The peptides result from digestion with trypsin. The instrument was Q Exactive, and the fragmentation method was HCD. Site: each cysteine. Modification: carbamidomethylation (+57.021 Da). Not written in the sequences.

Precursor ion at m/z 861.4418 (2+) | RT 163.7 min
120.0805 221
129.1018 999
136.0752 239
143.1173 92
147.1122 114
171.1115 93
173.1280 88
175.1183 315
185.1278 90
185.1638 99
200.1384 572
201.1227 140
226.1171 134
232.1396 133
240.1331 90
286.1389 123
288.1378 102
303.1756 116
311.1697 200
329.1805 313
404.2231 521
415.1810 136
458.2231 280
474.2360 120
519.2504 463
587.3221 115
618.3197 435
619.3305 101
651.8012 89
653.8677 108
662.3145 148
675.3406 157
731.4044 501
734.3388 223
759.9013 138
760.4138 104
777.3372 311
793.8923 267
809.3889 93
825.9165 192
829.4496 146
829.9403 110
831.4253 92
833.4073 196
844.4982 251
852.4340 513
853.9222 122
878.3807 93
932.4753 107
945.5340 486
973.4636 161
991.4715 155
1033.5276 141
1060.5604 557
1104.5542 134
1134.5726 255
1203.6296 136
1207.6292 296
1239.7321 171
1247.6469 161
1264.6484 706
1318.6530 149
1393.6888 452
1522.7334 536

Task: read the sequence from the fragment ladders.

At charge 2+, a precursor m/z of 861.4418 gives a neutral mass of 1720.869 Da.

y series, read from the C-terminus, beginning at water plus a proton (19.018):
y1 175.1183: +156.1005 = R
y2 232.1396: +57.0213 = G
y3 303.1756: +71.0360 = A
y4 404.2231: +101.0475 = T
y5 519.2504: +115.0273 = D
y6 618.3197: +99.0693 = V
y7 731.4044: +113.0847 = L/I
y9 945.5340: +214.1296 = tentatively L/I + T, order unknown
y10 1060.5604: +115.0264 = D
y11 1207.6292: +147.0688 = F
y12 1264.6484: +57.0192 = G
y13 1393.6888: +129.0404 = E
y14 1522.7334: +129.0446 = E
Gap from the last y ion to MH+: 199.14 = tentatively A + K, order unknown

b ladder, starting at 1.007 for a proton, read from the N-terminus:
b2 200.1384: +199.1311 = tentatively A + K, order unknown
b3 329.1805: +129.0421 = E
b4 458.2231: +129.0426 = E
b6 662.3145: +204.0914 = tentatively F + G, order unknown
b7 777.3372: +115.0227 = D
b8 878.3807: +101.0435 = T
b9 991.4715: +113.0908 = L/I
b10 1104.5542: +113.0827 = L/I
b11 1203.6296: +99.0754 = V
b12 1318.6530: +115.0234 = D

Together the steps give [199.1311 Da]EEGFDTLLVDTAGR, with each open stretch written as its mass. Leu and Ile weigh the same, so both are written L.

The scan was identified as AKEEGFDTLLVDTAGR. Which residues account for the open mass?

AK weighs 199.132, for the gap of 199.1311.
The peptide's calculated mass is 1720.863 Da.

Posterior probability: 99%
Identified fragments: Imm-F 120.08 | y1 175.12 | b2 200.14 | y2 232.14 | y3 303.18 | b3-H2O 311.17 | b3 329.18 | y4 404.22 | b4 458.22 | y5 519.25 | y6 618.32 | b6 662.31 | y7 731.40 | b7 777.34 | y15^2 825.92 | p-H2O^2 852.43 | b8 878.38 | y9 945.53 | b9-H2O 973.46 | b9 991.47 | y10 1060.56 | b10 1104.55 | b11 1203.63 | y11 1207.63 | y12 1264.65 | b12 1318.65 | y13 1393.69 | y14 1522.73